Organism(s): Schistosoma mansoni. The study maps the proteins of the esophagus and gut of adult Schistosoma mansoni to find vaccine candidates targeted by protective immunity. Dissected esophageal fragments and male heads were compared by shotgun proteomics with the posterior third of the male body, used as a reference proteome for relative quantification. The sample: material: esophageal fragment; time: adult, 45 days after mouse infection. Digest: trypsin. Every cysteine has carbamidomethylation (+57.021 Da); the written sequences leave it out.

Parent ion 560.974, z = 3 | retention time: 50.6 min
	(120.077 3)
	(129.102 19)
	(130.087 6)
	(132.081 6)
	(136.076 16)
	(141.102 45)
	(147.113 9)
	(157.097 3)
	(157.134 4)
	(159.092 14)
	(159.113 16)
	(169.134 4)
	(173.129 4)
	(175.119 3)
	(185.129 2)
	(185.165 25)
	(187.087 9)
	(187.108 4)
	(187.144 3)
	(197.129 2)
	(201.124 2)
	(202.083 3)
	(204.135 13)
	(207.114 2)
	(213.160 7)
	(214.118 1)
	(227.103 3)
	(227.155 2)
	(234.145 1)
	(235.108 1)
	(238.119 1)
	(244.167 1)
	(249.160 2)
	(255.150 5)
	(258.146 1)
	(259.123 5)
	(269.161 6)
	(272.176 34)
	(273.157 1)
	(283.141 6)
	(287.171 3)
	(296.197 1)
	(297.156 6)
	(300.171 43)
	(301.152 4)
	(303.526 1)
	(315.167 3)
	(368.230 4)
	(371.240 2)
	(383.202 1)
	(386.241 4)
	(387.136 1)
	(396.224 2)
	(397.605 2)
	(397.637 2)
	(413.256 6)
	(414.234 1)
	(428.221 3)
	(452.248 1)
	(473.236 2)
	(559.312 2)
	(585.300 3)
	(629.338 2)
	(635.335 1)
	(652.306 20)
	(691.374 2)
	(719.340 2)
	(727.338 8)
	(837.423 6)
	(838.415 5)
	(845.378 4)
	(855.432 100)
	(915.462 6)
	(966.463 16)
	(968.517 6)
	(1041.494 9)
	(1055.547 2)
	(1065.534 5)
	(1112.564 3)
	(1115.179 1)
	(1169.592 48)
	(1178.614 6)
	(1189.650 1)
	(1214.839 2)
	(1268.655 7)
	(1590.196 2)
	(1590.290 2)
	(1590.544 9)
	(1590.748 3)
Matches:
* IWLVGGSIPERGPDGK | 0.99
Explained intensity: 62% | Bonds covered: 11 of 15 | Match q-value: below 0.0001 | From protein: omega-amidase (A0A5K4F420) | Organism: Schistosoma mansoni | Precursor neutral mass: 1679.900 Da
Labelled peaks: y1-H2O at 129.102 | y1-NH3 at 130.087 | y1 at 147.113 | internal-VG at 157.097 | immonium W at 159.092 | internal-SI-CO at 173.129 | internal-LV-CO at 185.165 | y2-NH3 at 187.108 | internal-SI at 201.124 | internal-GGS at 202.083 | y2 at 204.135 | internal-LV at 213.160 | internal-VGG at 214.118 | internal-PE at 227.103 | internal-GSI at 258.146 | a2 at 272.176 | b2 at 300.171 | y3-H2O at 301.152 | internal-GGSI at 315.167 | internal-PER at 383.202 | b3 at 413.256 | y8++ at 428.221 | y5 at 473.236 | y12++ at 585.300 | y6 at 629.338 | internal-PERGPD at 652.306 | y14++ at 691.374 | y8-H2O at 837.423 | y8-NH3 at 838.415 | y8 at 855.432 | y9 at 968.517 | y10 at 1055.547 | y11 at 1112.564 | y12 at 1169.592 | y13 at 1268.655